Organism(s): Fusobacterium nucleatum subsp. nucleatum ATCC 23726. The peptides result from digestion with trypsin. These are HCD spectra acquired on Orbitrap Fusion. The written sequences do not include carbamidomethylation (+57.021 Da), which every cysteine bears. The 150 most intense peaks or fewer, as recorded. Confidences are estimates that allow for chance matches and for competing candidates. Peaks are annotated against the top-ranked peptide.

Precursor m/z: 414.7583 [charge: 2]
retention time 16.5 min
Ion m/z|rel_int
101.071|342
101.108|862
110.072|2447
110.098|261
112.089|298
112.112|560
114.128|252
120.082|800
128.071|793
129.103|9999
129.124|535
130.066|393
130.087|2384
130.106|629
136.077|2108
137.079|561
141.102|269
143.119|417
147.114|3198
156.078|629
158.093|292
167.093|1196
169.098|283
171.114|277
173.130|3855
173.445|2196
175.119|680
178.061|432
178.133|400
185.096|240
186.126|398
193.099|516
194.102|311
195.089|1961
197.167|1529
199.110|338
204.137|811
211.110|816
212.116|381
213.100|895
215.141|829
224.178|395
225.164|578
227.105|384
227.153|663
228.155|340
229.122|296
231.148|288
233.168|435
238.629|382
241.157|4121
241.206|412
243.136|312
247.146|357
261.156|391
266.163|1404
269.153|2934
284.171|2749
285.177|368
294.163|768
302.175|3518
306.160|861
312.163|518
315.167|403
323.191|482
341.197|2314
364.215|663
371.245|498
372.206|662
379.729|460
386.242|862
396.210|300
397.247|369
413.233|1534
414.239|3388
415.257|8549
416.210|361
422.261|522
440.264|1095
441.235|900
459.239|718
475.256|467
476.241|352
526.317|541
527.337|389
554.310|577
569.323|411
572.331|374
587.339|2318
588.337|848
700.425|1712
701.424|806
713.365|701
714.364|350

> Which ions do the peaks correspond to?
101.108 [a1+], 110.072 [imm(H)], 120.082 [imm(F)], 129.103 [y1-H2O+], 130.087 [y1-NH3+], 147.114 [y1+], 224.178 [b2-H2O+], 225.164 [b2-NH3+], 266.163 [y2-H2O+], 284.171 [y2+], 285.177 [y2+ M+1], 341.197 [y3+], 371.245 [b3-H2O+], 440.264 [y4+], 527.337 [b5-H2O+], 587.339 [y5+], 588.337 [y5+ M+1], 700.425 [y6+], 701.424 [y6+ M+1]

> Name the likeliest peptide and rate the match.
KLFVGHK (very strong, 99%)

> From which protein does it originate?
Uncharacterized protein (HMPREF0397_0003, D5R9W8), residues 262 to 268.

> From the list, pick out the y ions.
y1, y2, y3, y4, y5 and y6.

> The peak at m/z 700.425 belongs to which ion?
The ion y6+ gives the peak at m/z 700.425; it corresponds to the last 6 residues (LFVGHK), charge 1+.